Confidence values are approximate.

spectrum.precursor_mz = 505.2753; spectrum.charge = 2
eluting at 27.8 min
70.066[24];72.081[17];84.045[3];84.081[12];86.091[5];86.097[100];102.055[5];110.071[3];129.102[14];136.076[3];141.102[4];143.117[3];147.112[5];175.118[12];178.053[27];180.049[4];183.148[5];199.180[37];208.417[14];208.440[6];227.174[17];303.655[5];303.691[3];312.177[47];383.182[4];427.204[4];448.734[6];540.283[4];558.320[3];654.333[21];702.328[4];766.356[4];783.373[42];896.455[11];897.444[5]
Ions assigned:
84.05 immonium E-H2O
86.10 immonium L/I
102.06 immonium E
110.07 immonium H
175.12 y1
199.18 a2
227.17 b2
312.18 y2
383.18 y6-H2O^2+
427.20 y3
448.73 y7^2+
540.28 y4
654.33 y5
783.37 y6
896.46 y7
Suggested sequence: ILENLDHR
Est. probability: 99%
Molecular formula: C43H72N14O14
Precursor error: +0.8 ppm
Intensity explained: 66%
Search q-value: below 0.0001
Precursor neutral mass: 1008.536 Da
Residues the ladder does not order: none

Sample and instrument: Taxon: Burkholderia sp. H5.7(2011). Experimental condition: strain: SRS-46; genome: SAMN08567954; material: cells; treatment: uranyl nitrate; dose: 1000 µM uranium; time: 1 day; medium: 4 M medium with 0.04% yeast extract. Peptides were generated by digestion with trypsin. Instrument for these spectra: Q Exactive.